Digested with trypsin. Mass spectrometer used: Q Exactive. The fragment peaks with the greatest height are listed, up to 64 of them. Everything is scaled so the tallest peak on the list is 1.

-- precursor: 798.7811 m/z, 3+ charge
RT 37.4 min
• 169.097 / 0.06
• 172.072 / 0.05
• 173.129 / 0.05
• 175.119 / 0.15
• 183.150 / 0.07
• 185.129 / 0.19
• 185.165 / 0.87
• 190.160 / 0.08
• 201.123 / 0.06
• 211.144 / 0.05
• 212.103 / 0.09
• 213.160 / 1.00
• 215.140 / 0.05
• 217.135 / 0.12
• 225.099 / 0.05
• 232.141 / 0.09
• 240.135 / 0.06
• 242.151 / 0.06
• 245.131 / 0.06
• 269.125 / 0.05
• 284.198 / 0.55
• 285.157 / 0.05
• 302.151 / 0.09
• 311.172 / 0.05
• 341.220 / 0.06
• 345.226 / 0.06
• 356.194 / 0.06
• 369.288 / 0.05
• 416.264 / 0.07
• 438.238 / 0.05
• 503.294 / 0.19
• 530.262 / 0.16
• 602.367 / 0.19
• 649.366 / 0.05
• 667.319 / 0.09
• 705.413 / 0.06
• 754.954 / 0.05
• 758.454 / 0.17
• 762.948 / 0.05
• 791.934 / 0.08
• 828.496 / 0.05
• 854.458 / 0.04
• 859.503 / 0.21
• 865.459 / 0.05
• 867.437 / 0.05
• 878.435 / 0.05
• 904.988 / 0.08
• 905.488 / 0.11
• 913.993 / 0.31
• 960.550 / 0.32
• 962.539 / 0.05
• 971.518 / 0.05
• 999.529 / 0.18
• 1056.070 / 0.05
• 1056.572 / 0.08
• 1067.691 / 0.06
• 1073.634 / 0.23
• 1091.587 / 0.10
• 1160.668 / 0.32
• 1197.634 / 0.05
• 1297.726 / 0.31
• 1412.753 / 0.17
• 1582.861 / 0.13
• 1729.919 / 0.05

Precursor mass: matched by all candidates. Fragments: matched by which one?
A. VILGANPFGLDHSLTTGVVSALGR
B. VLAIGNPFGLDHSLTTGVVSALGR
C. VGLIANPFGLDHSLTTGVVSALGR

B fits best. Count of matched b and y ions: 21 for A, 24 for B and 19 for C.

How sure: near certain
Matched peaks:
internal GN: 172.072
internal SL-28: 173.129
y1: 175.119
internal LA: 185.129
a2: 185.165
internal SL: 201.123
internal NP: 212.103
b2: 213.160
internal LT: 215.140
internal PF-28: 217.135
internal HS: 225.099
y2: 232.141
internal AIG: 242.151
internal PF: 245.131
internal GNP: 269.125
b3: 284.198
internal IGN: 285.157
internal PFG: 302.151
y3: 345.226
internal AIGN: 356.194
y4: 416.264
y5: 503.294
internal PFGLD: 530.262
y6: 602.367
y13(2+): 649.366
internal PFGLDH: 667.319
y8: 758.454
y16(2+): 791.934
y9: 859.503
y17(2+): 865.459
y18-18(2+): 904.988
y18-17(2+): 905.488
y18(2+): 913.993
y10: 960.550
y20(2+): 999.529
y21(2+): 1056.070
y21(2+) M+1: 1056.572
y11: 1073.634
y22(2+): 1091.587
y12: 1160.668
y13: 1297.726
y14: 1412.753
y16: 1582.861
y17: 1729.919